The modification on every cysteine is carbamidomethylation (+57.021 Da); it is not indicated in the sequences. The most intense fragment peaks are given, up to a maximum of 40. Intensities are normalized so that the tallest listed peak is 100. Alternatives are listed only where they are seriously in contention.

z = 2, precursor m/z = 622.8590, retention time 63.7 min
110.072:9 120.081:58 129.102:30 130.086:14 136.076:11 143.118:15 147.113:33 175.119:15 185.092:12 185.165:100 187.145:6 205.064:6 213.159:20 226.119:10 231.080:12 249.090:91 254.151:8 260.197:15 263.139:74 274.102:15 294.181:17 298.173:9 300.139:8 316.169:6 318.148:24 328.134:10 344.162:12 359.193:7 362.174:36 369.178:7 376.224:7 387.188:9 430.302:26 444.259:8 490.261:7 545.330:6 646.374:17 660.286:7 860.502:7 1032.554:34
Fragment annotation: 147.113: y(1)+, 260.197: y(2)+, 430.302: y(4)+, 545.330: y(5)+, 646.374: y(6)+, 860.502: y(8)+, 1032.554: y(10)+, 213.159: b(2)+, 129.102: y(1)-H2O+, 130.086: y(1)-NH3+, 185.165: a(2)+, 274.102: internal-GDT, 387.188: internal-GDTI
Proposed peptides:
1. IVGDTITDGILK (99%)
Mods: none; Calculated mass: 1243.7024 Da; Matched intensity: 40%; Backbone bonds with an ion: 7 of 11; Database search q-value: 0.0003; Protein: Proline dehydrogenase (PTTT1_LOCUS7017, A0A8J9RZQ4); Taxon: Phaeodactylum tricornutum; Measured neutral mass: 1243.703 Da; Order taken from the database: I1-V2, G3-D4, T5-I6, G9-I10

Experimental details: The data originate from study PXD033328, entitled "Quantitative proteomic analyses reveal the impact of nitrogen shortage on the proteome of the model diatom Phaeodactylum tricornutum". Biological source: Phaeodactylum tricornutum. The study provides a reference proteome of the model diatom Phaeodactylum tricornutum under nitrogen shortage. Cells were grown for 7 days in triplicate flasks in nitrogen-rich (10N10P) or nitrate-free (00N10P) artificial seawater medium, and proteomes were compared by label-free quantitative proteomics. Recorded for this sample: strain: Pt1 CCMP2561; material: cells; time: 7 days. Proteolysis was carried out with trypsin. Run on Q Exactive HF, fragmented with HCD.